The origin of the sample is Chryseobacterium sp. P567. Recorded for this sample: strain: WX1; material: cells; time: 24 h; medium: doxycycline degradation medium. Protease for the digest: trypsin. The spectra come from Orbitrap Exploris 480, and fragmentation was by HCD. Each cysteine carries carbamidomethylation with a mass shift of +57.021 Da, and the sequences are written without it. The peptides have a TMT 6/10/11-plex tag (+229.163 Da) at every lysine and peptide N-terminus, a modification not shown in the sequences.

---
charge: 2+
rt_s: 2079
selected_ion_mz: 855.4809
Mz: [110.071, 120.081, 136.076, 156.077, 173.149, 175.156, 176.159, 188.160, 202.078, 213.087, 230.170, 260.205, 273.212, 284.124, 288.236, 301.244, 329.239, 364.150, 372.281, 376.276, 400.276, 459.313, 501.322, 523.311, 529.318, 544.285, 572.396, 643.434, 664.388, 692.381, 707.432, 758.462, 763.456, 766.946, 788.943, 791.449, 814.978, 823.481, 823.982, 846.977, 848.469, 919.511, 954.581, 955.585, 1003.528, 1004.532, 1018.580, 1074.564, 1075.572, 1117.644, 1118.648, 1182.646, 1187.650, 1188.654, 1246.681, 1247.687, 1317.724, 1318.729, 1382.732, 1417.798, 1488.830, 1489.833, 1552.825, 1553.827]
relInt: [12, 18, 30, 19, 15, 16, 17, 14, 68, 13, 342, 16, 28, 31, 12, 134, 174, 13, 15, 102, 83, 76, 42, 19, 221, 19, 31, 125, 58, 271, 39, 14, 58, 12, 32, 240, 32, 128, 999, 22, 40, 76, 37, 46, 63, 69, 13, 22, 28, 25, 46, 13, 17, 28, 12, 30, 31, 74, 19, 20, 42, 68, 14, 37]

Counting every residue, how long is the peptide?
It has 11 residues.

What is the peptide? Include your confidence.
{"VAEYVPDALM[+15.9949]K": 0.99}

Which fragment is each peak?
136.076 [immonium Y], 230.170 [whole tag], 284.124 [int(PDA)], 301.244 [a1], 329.239 [b1], 364.150 [int(AEY)], 372.281 [a2], 376.276 [y1], 400.276 [b2], 459.313 [y2-CH4SO], 501.322 [a3], 523.311 [y2], 529.318 [b3], 572.396 [y3-CH4SO], 643.434 [y4-CH4SO], 664.388 [a4], 692.381 [b4], 707.432 [y4], 758.462 [y5-CH4SO], 763.456 [a5], 791.449 [b5], 823.481 [p-CH4SO 2+], 919.511 [y6], 954.581 [y7-CH4SO], 1003.528 [b7], 1004.532 [b7 iso1], 1018.580 [y7], 1074.564 [b8], 1075.572 [b8 iso1], 1117.644 [y8-CH4SO], 1187.650 [b9], 1246.681 [y9-CH4SO], 1317.724 [y10-CH4SO]

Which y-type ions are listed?
y1, y2, y4, y6 and y7.

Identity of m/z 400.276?
Identity of m/z 400.276: b2 - the first 2 residues (VA), charge 1+.